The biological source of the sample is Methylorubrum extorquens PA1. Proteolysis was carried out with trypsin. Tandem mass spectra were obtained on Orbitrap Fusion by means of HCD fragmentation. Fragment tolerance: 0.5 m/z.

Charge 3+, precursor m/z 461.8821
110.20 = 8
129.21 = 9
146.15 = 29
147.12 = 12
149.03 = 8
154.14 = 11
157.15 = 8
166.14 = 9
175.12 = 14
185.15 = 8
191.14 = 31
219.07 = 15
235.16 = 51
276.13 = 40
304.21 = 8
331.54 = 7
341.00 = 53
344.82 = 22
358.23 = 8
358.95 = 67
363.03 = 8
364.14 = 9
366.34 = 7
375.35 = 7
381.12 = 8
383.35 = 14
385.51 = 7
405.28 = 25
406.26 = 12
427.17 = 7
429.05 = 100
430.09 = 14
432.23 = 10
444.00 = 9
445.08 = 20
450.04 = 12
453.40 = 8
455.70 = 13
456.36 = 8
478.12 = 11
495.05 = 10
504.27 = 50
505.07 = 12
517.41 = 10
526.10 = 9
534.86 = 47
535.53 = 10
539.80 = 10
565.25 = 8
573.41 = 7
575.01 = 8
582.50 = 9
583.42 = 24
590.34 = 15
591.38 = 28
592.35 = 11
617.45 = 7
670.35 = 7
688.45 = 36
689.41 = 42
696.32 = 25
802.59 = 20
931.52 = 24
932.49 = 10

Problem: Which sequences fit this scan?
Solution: MSPHENPSVETR
ID confidence: 0.99

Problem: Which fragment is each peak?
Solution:
m/z 110.20: imm. H
m/z 157.15: y1-H2O
m/z 175.12: y1
m/z 191.14: a2
m/z 219.07: b2
m/z 276.13: y2
m/z 344.82: y6(2+)
m/z 405.28: y3
m/z 453.40: b4
m/z 504.27: y4
m/z 505.07: y4 M+1
m/z 534.86: y9(2+)
m/z 565.25: b5-NH3
m/z 573.41: y5-H2O
m/z 583.42: y10(2+)
m/z 591.38: y5
m/z 592.35: y5 M+1
m/z 670.35: y6-H2O
m/z 688.45: y6
m/z 696.32: b6
m/z 802.59: y7
m/z 931.52: y8
m/z 932.49: y8 M+1

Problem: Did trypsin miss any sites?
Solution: It has none.

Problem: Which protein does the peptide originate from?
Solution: Fumarate hydratase class II (fumC, A0AAX3W8Y6), residues 1 to 12.